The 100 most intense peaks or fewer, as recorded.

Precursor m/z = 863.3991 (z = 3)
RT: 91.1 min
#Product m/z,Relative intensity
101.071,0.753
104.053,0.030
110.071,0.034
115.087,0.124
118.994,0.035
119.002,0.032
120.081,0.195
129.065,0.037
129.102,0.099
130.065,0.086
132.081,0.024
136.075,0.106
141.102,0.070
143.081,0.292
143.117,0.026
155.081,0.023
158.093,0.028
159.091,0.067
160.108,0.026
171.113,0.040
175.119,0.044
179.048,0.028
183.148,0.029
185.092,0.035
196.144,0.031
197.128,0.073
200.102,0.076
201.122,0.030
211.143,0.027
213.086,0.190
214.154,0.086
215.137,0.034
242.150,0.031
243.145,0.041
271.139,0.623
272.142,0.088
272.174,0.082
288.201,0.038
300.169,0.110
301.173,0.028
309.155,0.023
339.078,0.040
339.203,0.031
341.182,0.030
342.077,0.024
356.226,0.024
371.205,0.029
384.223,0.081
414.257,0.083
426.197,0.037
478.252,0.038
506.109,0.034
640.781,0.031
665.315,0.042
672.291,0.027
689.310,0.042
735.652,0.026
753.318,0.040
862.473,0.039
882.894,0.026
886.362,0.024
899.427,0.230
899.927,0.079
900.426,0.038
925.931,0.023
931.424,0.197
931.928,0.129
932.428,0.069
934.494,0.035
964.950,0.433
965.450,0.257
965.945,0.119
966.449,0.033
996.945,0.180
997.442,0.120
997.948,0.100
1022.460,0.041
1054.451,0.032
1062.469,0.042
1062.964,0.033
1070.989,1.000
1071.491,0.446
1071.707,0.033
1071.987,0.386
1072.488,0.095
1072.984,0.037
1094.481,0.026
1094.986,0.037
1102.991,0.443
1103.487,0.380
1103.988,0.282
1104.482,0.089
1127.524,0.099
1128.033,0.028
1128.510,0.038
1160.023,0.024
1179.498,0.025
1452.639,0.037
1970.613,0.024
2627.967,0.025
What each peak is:
1070.989	y18-CH4SO²⁺
101.071	imm Q
271.139	b3
1071.491	y18-CH4SO²⁺+i
1102.991	y18²⁺
964.950	y16-CH4SO²⁺
1071.987	y18-CH4SO²⁺+2i
1103.487	y18²⁺+i
143.081	b2
1103.988	y18²⁺+2i
965.450	y16-CH4SO²⁺+i
899.427	y15-CH4SO²⁺
931.424	y15²⁺
996.945	y16²⁺
931.928	y15²⁺+i
115.087	a2
997.442	y16²⁺+i
965.945	y16-CH4SO²⁺+2i
997.948	y16²⁺+2i
1072.488	y18-CH4SO²⁺+3i
1104.482	y18²⁺+3i
272.142	b3+i
414.257	y3-CH4SO
384.223	b4
899.927	y15-CH4SO²⁺+i
932.428	y15²⁺+2i
175.119	y1
689.310	y5-CH4SO
243.145	a3
1022.460	y17-CH4SO²⁺
753.318	y5
478.252	y3
900.426	y15-CH4SO²⁺+2i
1094.986	y18-NH3²⁺+i
966.449	y16-CH4SO²⁺+3i
1054.451	y17²⁺
339.203	internal QLP
640.781	y10²⁺
104.053	imm M
158.093	y1-NH3
882.894	y14²⁺
1094.481	y18-NH3²⁺
356.226	a4
Candidate: AAQLPDMPLEELGQQVDC[+57.0215]DRM[+15.9949]R (secure, 99%)
Mods: carbamidomethylation on C18 and oxidation on M21; Calculated monoisotopic mass: 2587.1829 Da; Mass error: -2.9 ppm; Matched intensity: 74%; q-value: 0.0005; Protein: Mucin-5B (MUC5B, Q9HC84); Organism: Homo sapiens; Measured neutral mass: 2587.175 Da

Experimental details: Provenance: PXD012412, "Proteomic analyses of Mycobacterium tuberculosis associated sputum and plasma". The study's record names Mycobacterium tuberculosis and Homo sapiens. Recorded for this sample: extract: FASP tryptic digest. Cleavage enzyme: trypsin. Fragmentation was carried out by HCD, with Q Exactive as the instrument.